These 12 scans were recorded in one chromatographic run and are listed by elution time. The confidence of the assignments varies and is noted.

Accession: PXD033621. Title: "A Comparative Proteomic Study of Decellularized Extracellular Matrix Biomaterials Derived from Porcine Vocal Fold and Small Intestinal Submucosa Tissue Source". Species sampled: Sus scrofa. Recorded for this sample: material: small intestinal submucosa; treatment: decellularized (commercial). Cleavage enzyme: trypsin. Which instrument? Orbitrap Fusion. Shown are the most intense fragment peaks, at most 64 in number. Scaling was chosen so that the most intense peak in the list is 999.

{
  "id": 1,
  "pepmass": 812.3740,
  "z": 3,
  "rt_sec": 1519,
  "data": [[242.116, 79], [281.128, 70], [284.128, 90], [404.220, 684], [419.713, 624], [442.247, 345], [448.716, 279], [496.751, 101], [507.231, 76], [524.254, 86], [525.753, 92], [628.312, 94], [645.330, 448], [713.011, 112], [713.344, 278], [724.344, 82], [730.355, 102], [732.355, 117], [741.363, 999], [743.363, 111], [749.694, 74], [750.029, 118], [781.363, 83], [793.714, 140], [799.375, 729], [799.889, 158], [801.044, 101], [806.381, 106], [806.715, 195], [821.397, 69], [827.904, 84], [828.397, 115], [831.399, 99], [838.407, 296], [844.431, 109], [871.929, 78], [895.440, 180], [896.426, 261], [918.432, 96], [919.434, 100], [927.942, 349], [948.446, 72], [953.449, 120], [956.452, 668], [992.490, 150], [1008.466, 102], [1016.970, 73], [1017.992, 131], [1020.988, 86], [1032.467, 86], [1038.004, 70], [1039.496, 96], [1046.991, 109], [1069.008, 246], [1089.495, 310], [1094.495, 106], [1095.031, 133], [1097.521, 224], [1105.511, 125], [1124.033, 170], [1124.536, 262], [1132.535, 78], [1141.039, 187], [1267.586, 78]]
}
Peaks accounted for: 404.220 = y4+ | 645.330 = y7+ | 831.399 = y9+ | 918.432 = y10+ | 1032.467 = y11+ | 1089.495 = y12+ | 827.904 = y18++ | 927.942 = y20++ | 956.452 = y21++ | 1069.008 = y23++ | 1097.521 = y24++ | 1141.039 = y25++ | 242.116 = b3+ | 524.254 = b6+ | 781.363 = b9+ | 1105.511 = b13+ | 919.434 = y20-NH3++ | 1132.535 = y25-NH3++ | 281.128 = b4-H2O+ | 507.231 = b6-NH3+ | 806.381 = prec-H2O+++ | 806.715 = prec-NH3+++ | 284.128 = internal P[Oxidation]GP[Oxidation]
Putative IDs: {"GPSGPQGP[Oxidation]SGPP[Oxidation]GP[Oxidation]KGNSGEP[Oxidation]GAP[Oxidation]GSK": "45%", "GPSGPQGP[Oxidation]SGP[Oxidation]P[Oxidation]GPKGNSGEP[Oxidation]GAP[Oxidation]GSK": "25%"}
The site of the modification is ambiguous.

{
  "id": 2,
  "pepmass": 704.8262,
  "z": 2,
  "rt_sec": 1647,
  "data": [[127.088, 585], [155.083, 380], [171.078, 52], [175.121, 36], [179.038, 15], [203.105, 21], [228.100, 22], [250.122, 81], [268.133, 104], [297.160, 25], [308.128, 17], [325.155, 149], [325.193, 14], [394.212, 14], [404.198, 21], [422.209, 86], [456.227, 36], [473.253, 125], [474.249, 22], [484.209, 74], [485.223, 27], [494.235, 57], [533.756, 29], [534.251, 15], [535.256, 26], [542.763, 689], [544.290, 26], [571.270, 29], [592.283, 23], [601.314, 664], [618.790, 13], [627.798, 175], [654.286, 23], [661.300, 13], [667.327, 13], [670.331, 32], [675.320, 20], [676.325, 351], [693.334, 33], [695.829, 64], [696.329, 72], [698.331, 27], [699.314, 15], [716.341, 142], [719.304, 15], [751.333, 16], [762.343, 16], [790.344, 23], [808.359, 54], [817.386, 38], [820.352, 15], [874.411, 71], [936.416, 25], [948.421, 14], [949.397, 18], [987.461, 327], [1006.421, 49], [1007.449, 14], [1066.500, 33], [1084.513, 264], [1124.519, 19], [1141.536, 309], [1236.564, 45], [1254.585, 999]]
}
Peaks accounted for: 175.121 = y1+ | 987.461 = y10+ | 494.235 = y10++ | 1084.513 = y11+ | 542.763 = y11++ | 1141.536 = y12+ | 571.270 = y12++ | 1254.585 = y13+ | 627.798 = y13++ | 676.325 = y14++ | 155.083 = b2+ | 268.133 = b3+ | 325.155 = b4+ | 422.209 = b5+ | 456.227 = y4-H2O+ | 485.223 = y10-H2O++ | 1066.500 = y11-H2O+ | 533.756 = y11-H2O++ | 534.251 = y11-NH3++ | 1124.519 = y12-NH3+ | 1236.564 = y13-H2O+ | 618.790 = y13-H2O++ | 250.122 = b3-H2O+ | 404.198 = b5-H2O+ | 127.088 = a2+ | 297.160 = a4+ | 394.212 = a5+ | 695.829 = prec-H2O++ | 696.329 = prec-NH3++ | 171.078 = internal P[Oxidation]G
Putative IDs: {"GPP[Oxidation]GPTGANGP[Oxidation]P[Oxidation]GER": "40%"}

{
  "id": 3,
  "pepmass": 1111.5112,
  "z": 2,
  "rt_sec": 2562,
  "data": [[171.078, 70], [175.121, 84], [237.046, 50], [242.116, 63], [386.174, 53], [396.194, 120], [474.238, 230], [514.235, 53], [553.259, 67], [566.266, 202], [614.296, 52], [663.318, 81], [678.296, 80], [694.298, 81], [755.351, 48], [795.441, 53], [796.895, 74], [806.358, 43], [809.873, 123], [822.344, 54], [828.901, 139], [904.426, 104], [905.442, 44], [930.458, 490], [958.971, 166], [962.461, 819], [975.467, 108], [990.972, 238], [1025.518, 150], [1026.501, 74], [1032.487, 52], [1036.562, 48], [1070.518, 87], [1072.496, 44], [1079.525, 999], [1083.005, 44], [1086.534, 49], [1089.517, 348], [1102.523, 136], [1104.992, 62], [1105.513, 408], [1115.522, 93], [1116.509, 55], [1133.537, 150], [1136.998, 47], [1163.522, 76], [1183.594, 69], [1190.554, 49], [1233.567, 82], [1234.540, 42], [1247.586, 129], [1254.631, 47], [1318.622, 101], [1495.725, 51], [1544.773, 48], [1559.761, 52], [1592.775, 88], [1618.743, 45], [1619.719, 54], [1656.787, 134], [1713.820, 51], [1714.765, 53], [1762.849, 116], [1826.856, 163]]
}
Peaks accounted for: 175.121 = y1+ | 474.238 = y4+ | 678.296 = y6+ | 806.358 = y7+ | 1089.517 = y10+ | 1190.554 = y11+ | 1247.586 = y12+ | 1318.622 = y13+ | 1656.787 = y17+ | 828.901 = y17++ | 1713.820 = y18+ | 1826.856 = y19+ | 962.461 = y20++ | 990.972 = y21++ | 1026.501 = y22++ | 1083.005 = y23++ | 171.078 = b2+ | 242.116 = b3+ | 396.194 = b5+ | 566.266 = b7+ | 663.318 = b8+ | 904.426 = b11+ | 975.467 = b12+ | 1032.487 = b13+ | 1133.537 = b14+ | 614.296 = y6-CH4SO+ | 1025.518 = y10-CH4SO+ | 1072.496 = y10-NH3+ | 1183.594 = y12-CH4SO+ | 1254.631 = y13-CH4SO+ | 1495.725 = y16-CH4SO+ | 796.895 = y17-CH4SO++ | 1762.849 = y19-CH4SO+ | 930.458 = y20-CH4SO++ | 958.971 = y21-CH4SO++ | 1115.522 = b14-H2O+ | 1079.525 = prec-CH4SO++ | 1102.523 = prec-H2O++
Putative IDs: {"GP[Oxidation]AGPP[Oxidation]GPP[Oxidation]GAAGTP[Oxidation]GLQGM[Oxidation]P[Oxidation]GER": "70%"}

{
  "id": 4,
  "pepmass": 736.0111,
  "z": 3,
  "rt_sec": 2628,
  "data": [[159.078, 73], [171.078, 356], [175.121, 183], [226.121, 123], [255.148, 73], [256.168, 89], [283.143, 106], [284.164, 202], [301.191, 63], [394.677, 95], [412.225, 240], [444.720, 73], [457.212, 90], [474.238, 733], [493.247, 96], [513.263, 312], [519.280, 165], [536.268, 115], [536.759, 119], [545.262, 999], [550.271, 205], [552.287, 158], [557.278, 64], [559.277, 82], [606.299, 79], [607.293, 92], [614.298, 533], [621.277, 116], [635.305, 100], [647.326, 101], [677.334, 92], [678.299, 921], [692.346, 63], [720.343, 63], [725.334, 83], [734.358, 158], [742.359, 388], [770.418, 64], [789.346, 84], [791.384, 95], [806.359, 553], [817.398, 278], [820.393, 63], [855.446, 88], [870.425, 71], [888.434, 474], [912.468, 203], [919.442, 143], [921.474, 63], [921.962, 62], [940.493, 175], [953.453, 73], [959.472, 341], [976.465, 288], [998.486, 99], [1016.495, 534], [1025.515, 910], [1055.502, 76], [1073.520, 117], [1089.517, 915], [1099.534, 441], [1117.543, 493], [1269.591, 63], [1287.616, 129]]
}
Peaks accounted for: 175.121 = y1+ | 474.238 = y4+ | 621.277 = y5+ | 678.299 = y6+ | 806.359 = y7+ | 919.442 = y8+ | 976.465 = y9+ | 1089.517 = y10+ | 545.262 = y10++ | 226.121 = b3+ | 283.143 = b4+ | 493.247 = b6+ | 550.271 = b7+ | 647.326 = b8+ | 817.398 = b10+ | 888.434 = b11+ | 959.472 = b12+ | 1016.495 = b13+ | 1117.543 = b14+ | 1287.616 = b16+ | 457.212 = y4-NH3+ | 557.278 = y5-CH4SO+ | 614.298 = y6-CH4SO+ | 394.677 = y7-H2O++ | 855.446 = y8-CH4SO+ | 912.468 = y9-CH4SO+ | 1025.515 = y10-CH4SO+ | 513.263 = y10-CH4SO++ | 953.453 = y20-H2O++ | 742.359 = b9-H2O+ | 870.425 = b11-H2O+ | 998.486 = b13-H2O+ | 1099.534 = b14-H2O+ | 255.148 = a4+ | 159.078 = internal GT | 171.078 = internal P[Oxidation]G | 284.164 = internal P[Oxidation]GL | 412.225 = internal P[Oxidation]GLQ
Putative IDs: {"GPAGPP[Oxidation]GPP[Oxidation]GAAGTP[Oxidation]GLQGM[Oxidation]P[Oxidation]GER": "65%"}

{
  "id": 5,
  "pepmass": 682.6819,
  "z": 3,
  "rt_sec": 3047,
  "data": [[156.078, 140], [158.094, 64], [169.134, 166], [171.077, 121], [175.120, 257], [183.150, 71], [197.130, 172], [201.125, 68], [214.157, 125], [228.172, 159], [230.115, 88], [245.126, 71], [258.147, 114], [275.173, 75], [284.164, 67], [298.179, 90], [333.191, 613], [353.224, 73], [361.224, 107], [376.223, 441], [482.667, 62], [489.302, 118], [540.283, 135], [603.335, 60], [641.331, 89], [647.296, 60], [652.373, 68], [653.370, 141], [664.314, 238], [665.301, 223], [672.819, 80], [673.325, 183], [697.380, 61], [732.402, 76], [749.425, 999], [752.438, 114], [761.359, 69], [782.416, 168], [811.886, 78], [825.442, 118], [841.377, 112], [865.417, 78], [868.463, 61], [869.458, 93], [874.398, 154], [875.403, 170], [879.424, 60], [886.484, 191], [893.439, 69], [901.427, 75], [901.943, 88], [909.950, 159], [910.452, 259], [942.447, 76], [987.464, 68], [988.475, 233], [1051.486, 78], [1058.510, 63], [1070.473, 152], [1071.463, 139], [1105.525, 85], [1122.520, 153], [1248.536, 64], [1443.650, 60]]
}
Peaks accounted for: 275.173 = y2+ | 376.223 = y3+ | 489.302 = y4+ | 652.373 = y5+ | 749.425 = y6+ | 886.484 = y7+ | 761.359 = y12++ | 811.886 = y13++ | 909.950 = y15++ | 228.172 = b2+ | 258.147 = y2-NH3+ | 732.402 = y6-NH3+ | 868.463 = y7-H2O+ | 869.458 = y7-NH3+ | 901.427 = y15-NH3++ | 298.179 = internal PVT | 540.283 = internal PVTNQ | 653.370 = internal PVTNQI | 910.452 = y15++ isotope
Putative IDs: {"VKPVTNQIEC[Trioxidation]HPYLTQK": "85%"}
Explained intensity: 38%
Bond coverage: 9 of 16

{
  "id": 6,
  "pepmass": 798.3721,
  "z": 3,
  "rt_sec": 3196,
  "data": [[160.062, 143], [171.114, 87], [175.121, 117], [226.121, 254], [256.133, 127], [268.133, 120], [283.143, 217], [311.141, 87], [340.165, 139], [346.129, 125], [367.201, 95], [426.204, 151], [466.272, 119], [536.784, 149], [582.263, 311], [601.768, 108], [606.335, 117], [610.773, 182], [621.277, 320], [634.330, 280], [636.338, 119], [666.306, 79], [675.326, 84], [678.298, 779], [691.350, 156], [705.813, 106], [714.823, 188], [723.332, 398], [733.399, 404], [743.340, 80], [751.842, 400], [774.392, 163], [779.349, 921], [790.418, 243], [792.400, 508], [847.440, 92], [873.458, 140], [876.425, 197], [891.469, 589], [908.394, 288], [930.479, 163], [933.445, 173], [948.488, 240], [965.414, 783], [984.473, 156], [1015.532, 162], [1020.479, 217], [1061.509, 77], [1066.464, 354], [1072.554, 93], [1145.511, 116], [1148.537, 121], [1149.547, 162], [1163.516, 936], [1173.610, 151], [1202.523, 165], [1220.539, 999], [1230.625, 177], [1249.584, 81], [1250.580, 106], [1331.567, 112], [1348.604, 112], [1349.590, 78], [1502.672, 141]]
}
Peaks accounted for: 175.121 = y1+ | 621.277 = y5+ | 311.141 = y5++ | 678.298 = y6+ | 779.349 = y7+ | 908.394 = y8+ | 965.414 = y9+ | 1066.464 = y10+ | 1163.516 = y11+ | 582.263 = y11++ | 1220.539 = y12+ | 610.773 = y12++ | 1348.604 = y13+ | 723.332 = y14++ | 1502.672 = y15+ | 751.842 = y15++ | 984.473 = y20++ | 256.133 = b3+ | 426.204 = b5+ | 792.400 = b9+ | 891.469 = b10+ | 948.488 = b11+ | 1173.610 = b13+ | 1230.625 = b14+ | 1145.511 = y11-H2O+ | 1202.523 = y12-H2O+ | 601.768 = y12-H2O++ | 1331.567 = y13-NH3+ | 714.823 = y14-NH3++ | 675.326 = b8-H2O+ | 774.392 = b9-H2O+ | 873.458 = b10-H2O+ | 930.479 = b11-H2O+ | 226.121 = internal PQ | 268.133 = internal GPP[Oxidation] | 283.143 = internal GPQ | 340.165 = internal GPQG | 367.201 = internal PP[Oxidation]GV | 466.272 = internal PP[Oxidation]GVV
Putative IDs: {"TGPP[Oxidation]GPP[Oxidation]GVVGPQGPTGETGP[Oxidation]M[Oxidation]GER": "70%"}

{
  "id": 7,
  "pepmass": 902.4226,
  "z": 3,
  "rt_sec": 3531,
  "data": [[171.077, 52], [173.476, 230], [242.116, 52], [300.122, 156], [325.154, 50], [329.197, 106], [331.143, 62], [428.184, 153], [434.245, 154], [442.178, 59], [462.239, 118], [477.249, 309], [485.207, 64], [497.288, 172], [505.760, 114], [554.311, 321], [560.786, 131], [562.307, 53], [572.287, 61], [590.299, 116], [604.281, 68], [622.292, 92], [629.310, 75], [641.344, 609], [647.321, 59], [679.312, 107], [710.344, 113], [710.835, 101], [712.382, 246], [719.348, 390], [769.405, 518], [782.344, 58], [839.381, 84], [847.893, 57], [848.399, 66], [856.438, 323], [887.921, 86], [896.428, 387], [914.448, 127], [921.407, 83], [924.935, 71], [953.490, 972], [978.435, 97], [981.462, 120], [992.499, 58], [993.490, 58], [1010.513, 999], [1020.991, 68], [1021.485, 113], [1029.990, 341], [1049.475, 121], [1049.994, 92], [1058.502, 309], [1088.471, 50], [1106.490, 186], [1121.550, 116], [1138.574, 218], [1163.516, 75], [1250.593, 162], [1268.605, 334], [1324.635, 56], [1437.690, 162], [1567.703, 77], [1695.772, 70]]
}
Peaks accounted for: 329.197 = y3+ | 497.288 = y5+ | 554.311 = y6+ | 641.344 = y7+ | 712.382 = y8+ | 769.405 = y9+ | 856.438 = y10+ | 953.490 = y11+ | 477.249 = y11++ | 1010.513 = y12+ | 505.760 = y12++ | 1138.574 = y13+ | 1324.635 = y15+ | 1437.690 = y16+ | 719.348 = y16++ | 847.893 = y19++ | 896.428 = y20++ | 924.935 = y21++ | 981.462 = y22++ | 1029.990 = y23++ | 1058.502 = y24++ | 462.239 = b5+ | 590.299 = b6+ | 647.321 = b7+ | 914.448 = b10+ | 1268.605 = b14+ | 1695.772 = b18+ | 992.499 = y12-H2O+ | 1121.550 = y13-NH3+ | 560.786 = y13-H2O++ | 710.344 = y16-H2O++ | 710.835 = y16-NH3++ | 839.381 = y19-NH3++ | 887.921 = y20-NH3++ | 1020.991 = y23-H2O++ | 1021.485 = y23-NH3++ | 1049.994 = y24-NH3++ | 331.143 = b4-H2O+ | 572.287 = b6-H2O+ | 629.310 = b7-H2O+ | 993.490 = b11-H2O+ | 1250.593 = b14-H2O+ | 434.245 = a5+ | 562.307 = a6+ | 171.077 = internal P[Oxidation]G | 242.116 = internal GPS | 300.122 = internal P[Oxidation]GE | 325.154 = internal GPP[Oxidation]G | 428.184 = internal P[Oxidation]GEQ | 485.207 = internal P[Oxidation]GEQG | 848.399 = y19++ isotope
Putative IDs: {"GFSGLQGPP[Oxidation]GPP[Oxidation]GSP[Oxidation]GEQGPSGASGPAGPR": "75%"}

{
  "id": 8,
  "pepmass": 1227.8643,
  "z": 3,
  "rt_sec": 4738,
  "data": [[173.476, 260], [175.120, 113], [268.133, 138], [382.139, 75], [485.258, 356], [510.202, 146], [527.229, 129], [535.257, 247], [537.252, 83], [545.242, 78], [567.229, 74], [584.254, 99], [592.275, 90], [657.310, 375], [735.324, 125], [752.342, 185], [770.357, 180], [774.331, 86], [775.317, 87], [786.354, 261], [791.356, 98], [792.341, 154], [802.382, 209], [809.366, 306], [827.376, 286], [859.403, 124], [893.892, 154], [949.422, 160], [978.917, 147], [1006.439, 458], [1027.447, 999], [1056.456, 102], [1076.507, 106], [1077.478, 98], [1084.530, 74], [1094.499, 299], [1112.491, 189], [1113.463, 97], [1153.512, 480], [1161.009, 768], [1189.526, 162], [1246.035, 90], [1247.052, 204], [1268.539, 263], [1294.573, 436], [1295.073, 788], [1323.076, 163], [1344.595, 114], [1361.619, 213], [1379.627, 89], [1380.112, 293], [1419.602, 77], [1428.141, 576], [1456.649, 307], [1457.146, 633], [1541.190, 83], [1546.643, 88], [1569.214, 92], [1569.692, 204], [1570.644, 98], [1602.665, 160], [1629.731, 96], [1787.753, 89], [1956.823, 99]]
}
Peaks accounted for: 175.120 = y1+ | 485.258 = y3+ | 657.310 = y5+ | 786.354 = y6+ | 949.422 = y7+ | 1006.439 = y8+ | 1153.512 = y9+ | 1268.539 = y10+ | 1602.665 = y14+ | 893.892 = y16++ | 1956.823 = y18+ | 978.917 = y18++ | 1027.447 = y19++ | 1112.491 = y21++ | 1161.009 = y22++ | 1189.526 = y23++ | 1246.035 = y24++ | 1294.573 = y25++ | 1323.076 = y26++ | 1428.141 = y28++ | 1456.649 = y29++ | 1569.214 = y32++ | 545.242 = b6+ | 770.357 = b9+ | 827.376 = b10+ | 1094.499 = b13+ | 1361.619 = b16+ | 1419.602 = y28-NH3++ | 527.229 = b6-H2O+ | 584.254 = b7-H2O+ | 752.342 = b9-H2O+ | 809.366 = b10-H2O+ | 1076.507 = b13-H2O+ | 1077.478 = b13-NH3+ | 1344.595 = b16-NH3+ | 268.133 = internal GP[Oxidation]P | 535.257 = internal P[Oxidation]PGPP[Oxidation]G | 1295.073 = y25++ isotope | 1457.146 = y29++ isotope
Putative IDs: {"GSQGSQGPAGP[Oxidation]PGPP[Oxidation]GPP[Oxidation]GPP[Oxidation]GPSGGGYDFGYEGDFYR": "30%", "GSQGSQGPAGPP[Oxidation]GPP[Oxidation]GP[Oxidation]PGPP[Oxidation]GPSGGGYDFGYEGDFYR": "5%"}
The site of the modification is ambiguous.

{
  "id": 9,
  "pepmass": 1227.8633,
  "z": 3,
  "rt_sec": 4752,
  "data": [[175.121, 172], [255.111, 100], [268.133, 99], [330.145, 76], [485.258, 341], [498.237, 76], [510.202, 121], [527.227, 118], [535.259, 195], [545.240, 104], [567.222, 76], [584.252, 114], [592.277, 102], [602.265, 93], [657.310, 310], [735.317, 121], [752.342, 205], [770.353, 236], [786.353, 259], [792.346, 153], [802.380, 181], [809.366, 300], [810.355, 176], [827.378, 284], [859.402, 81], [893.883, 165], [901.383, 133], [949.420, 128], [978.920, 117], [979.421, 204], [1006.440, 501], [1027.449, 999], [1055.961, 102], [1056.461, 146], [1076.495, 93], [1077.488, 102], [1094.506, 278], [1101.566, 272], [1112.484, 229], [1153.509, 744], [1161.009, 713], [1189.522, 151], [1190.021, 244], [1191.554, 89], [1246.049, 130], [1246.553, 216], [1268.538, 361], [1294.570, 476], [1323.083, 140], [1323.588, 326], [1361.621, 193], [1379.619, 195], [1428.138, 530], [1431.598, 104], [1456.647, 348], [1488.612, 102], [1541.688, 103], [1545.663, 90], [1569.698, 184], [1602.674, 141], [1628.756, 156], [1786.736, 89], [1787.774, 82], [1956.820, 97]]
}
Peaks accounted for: 175.121 = y1+ | 485.258 = y3+ | 657.310 = y5+ | 786.353 = y6+ | 949.420 = y7+ | 1006.440 = y8+ | 1153.509 = y9+ | 1268.538 = y10+ | 1431.598 = y11+ | 1488.612 = y12+ | 1545.663 = y13+ | 1602.674 = y14+ | 893.883 = y16++ | 1956.820 = y18+ | 978.920 = y18++ | 1027.449 = y19++ | 1055.961 = y20++ | 1112.484 = y21++ | 1161.009 = y22++ | 1189.522 = y23++ | 1246.049 = y24++ | 1294.570 = y25++ | 1323.083 = y26++ | 1379.619 = y27++ | 1428.138 = y28++ | 1456.647 = y29++ | 330.145 = b4+ | 545.240 = b6+ | 602.265 = b7+ | 770.353 = b9+ | 827.378 = b10+ | 1094.506 = b13+ | 1191.554 = b14+ | 1361.621 = b16+ | 1628.756 = b19+ | 255.111 = b3-H2O+ | 527.227 = b6-H2O+ | 584.252 = b7-H2O+ | 752.342 = b9-H2O+ | 809.366 = b10-H2O+ | 810.355 = b10-NH3+ | 1076.495 = b13-H2O+ | 1077.488 = b13-NH3+ | 268.133 = internal GPP[Oxidation] | 535.259 = internal PP[Oxidation]GPP[Oxidation]G | 979.421 = y18++ isotope | 1056.461 = y20++ isotope | 1190.021 = y23++ isotope | 1246.553 = y24++ isotope | 1323.588 = y26++ isotope
Putative IDs: {"GSQGSQGPAGPP[Oxidation]GPP[Oxidation]GPP[Oxidation]GPP[Oxidation]GPSGGGYDFGYEGDFYR": "70%"}

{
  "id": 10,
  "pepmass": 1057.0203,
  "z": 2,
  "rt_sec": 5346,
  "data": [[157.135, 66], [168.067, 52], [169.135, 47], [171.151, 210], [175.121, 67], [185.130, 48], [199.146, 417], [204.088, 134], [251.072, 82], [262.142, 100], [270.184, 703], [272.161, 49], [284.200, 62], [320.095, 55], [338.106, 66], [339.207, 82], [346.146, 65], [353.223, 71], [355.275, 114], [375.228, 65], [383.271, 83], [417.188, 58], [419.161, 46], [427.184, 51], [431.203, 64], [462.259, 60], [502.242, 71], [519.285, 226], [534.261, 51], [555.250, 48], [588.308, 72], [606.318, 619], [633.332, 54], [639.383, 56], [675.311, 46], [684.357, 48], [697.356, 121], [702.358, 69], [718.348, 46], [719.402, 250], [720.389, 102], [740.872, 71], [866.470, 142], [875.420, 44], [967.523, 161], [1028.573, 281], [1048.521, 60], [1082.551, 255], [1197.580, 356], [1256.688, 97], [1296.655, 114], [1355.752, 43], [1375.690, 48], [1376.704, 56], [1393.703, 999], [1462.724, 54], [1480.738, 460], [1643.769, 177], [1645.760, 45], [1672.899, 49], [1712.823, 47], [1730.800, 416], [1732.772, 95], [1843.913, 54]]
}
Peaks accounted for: 262.142 = y2+ | 375.228 = y3+ | 462.259 = y4+ | 519.285 = y5+ | 606.318 = y6+ | 719.402 = y7+ | 866.470 = y8+ | 967.523 = y9+ | 1082.551 = y10+ | 1197.580 = y11+ | 1296.655 = y12+ | 1393.703 = y13+ | 697.356 = y13++ | 1480.738 = y14+ | 740.872 = y14++ | 1643.769 = y15+ | 1730.800 = y16+ | 199.146 = b2+ | 270.184 = b3+ | 383.271 = b4+ | 633.332 = b6+ | 588.308 = y6-H2O+ | 1375.690 = y13-H2O+ | 1462.724 = y14-H2O+ | 702.358 = b7-H2O+ | 171.151 = a2+ | 355.275 = a4+ | 1048.521 = prec-NH3++ | 157.135 = internal AL-CO | 185.130 = internal AL | 251.072 = internal SM[Dioxidation] | 284.200 = internal VAL | 320.095 = internal SM[Dioxidation]S-H2O | 338.106 = internal SM[Dioxidation]S | 675.311 = internal PVDDTF | 1376.704 = y13-H2O+ isotope
Putative IDs: {"VVALSM[Dioxidation]SPVDDTFISGSLDK": "90%"}
Explained intensity: 78%
Bond coverage: 17 of 19

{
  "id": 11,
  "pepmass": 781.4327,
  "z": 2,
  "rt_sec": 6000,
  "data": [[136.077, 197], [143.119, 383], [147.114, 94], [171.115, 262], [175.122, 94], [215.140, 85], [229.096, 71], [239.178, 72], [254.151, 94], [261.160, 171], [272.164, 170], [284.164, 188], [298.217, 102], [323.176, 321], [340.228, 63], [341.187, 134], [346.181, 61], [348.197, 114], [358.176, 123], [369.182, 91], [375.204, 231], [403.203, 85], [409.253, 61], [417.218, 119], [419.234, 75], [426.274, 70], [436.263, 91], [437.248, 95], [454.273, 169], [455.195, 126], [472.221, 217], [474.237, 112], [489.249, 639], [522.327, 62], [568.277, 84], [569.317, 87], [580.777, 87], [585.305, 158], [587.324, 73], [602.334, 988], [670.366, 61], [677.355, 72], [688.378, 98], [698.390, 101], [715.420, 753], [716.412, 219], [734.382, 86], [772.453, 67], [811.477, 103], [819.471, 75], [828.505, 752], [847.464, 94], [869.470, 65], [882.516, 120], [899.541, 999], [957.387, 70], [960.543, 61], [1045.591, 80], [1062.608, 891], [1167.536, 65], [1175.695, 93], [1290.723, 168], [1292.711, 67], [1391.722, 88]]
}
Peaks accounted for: 147.114 = y1+ | 261.160 = y2+ | 375.204 = y3+ | 489.249 = y4+ | 602.334 = y5+ | 715.420 = y6+ | 828.505 = y7+ | 899.541 = y8+ | 1062.608 = y9+ | 1175.695 = y10+ | 1290.723 = y11+ | 171.115 = b2+ | 272.164 = b3+ | 734.382 = b7+ | 847.464 = b8+ | 358.176 = y3-NH3+ | 472.221 = y4-NH3+ | 585.305 = y5-NH3+ | 698.390 = y6-NH3+ | 811.477 = y7-NH3+ | 882.516 = y8-NH3+ | 1045.591 = y9-NH3+ | 254.151 = b3-H2O+ | 369.182 = b4-H2O+ | 143.119 = a2+ | 819.471 = a8+ | 215.140 = internal LT | 229.096 = internal NN | 298.217 = internal ALI | 348.197 = internal LYA | 136.077 = imm Y
Putative IDs: {"GLTS[Formyl]LYALILNNNK": "90%"}
Explained intensity: 72%
Bond coverage: 12 of 13
From protein: Asporin (ASPN, A0A8D1VZA0)
Species: Sus scrofa

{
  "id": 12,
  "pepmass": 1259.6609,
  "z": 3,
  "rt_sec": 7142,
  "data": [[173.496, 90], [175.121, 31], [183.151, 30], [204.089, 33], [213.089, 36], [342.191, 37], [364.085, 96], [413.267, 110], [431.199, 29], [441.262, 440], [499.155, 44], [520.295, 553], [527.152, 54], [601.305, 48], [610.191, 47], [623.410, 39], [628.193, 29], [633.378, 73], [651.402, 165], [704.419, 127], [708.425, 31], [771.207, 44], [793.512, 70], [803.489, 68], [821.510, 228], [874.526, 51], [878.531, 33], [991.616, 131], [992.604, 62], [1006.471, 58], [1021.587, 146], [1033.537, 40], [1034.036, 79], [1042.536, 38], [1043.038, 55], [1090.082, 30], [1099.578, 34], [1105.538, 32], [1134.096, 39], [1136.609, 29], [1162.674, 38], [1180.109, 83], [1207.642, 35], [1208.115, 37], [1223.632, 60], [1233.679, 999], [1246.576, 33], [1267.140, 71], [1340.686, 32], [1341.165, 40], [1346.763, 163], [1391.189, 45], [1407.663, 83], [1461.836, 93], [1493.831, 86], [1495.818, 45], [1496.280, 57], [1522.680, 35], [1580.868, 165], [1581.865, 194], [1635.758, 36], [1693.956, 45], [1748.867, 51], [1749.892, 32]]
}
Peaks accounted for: no assignments
Putative IDs: unassigned